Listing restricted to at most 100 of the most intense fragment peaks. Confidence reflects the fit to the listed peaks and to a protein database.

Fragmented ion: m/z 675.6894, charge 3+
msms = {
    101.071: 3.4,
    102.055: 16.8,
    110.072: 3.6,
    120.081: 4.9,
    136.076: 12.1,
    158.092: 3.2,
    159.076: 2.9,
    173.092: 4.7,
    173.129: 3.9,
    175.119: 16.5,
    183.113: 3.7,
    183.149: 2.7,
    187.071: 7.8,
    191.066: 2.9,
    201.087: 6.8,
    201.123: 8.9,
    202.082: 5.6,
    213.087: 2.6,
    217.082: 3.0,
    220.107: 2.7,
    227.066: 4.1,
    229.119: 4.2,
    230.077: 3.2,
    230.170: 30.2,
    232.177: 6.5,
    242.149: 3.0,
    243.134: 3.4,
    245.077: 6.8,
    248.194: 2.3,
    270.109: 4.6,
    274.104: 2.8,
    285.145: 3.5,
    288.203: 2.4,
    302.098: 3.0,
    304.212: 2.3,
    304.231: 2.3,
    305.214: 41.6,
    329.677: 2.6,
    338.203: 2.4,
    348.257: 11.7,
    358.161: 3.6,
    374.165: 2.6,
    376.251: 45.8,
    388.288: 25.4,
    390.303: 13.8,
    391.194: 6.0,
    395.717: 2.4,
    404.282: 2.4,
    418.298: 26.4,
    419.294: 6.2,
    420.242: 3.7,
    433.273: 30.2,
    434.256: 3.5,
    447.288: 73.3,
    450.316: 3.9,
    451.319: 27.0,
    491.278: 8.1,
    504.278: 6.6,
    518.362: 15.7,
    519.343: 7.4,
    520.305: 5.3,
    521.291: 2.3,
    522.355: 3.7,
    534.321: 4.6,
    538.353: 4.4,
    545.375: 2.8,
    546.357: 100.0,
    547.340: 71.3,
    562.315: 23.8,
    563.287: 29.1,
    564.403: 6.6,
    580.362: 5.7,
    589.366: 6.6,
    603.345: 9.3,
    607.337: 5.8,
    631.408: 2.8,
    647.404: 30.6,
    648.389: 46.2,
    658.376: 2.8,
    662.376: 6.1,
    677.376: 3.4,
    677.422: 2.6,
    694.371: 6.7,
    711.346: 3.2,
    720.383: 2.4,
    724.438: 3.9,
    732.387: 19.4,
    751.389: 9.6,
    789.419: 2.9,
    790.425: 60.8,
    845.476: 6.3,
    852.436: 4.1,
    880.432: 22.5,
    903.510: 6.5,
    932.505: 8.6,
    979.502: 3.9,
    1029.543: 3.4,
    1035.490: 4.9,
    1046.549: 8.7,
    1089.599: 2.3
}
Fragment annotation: 175.119 -> y1 +R, 391.194 -> y3 +SE, 504.278 -> y4 +L, 603.345 -> y5 +V, 732.387 -> y6 +E, 845.476 -> y7 +I, 932.505 -> y8 +S, 1046.549 -> y9 +N, 433.273 -> b1 +(tmtpro)-Q, 520.305 -> b2 +S, 607.337 -> b3 +S, 694.371 -> b4 +S, 751.389 -> b5 +G, 880.432 -> b6 +E, 979.502 -> b7 +V, 158.092 -> y1-NH3, 374.165 -> y3-NH3, 852.436 -> a6, 101.071 -> immonium Q, 102.055 -> immonium E, 305.214 -> cleaved tag
Potential peptides:
  (tmtpro)-QSSSGEVNSIEVLSER - 90%
Modifications: a TMTpro tag on the N-terminus; Formula: C77[13C]7H142N22[15N]2O33; Theoretical neutral mass: 2024.0347 Da; Explained intensity: 21%; Measured neutral mass: 2024.046 Da

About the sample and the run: The biological source of the sample is Arabidopsis thaliana. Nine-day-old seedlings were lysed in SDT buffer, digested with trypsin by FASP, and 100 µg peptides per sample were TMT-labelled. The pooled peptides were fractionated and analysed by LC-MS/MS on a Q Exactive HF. The sample: material: seedlings; medium: MS solid medium. Protease: trypsin. Acquisition: HCD on Q Exactive HF.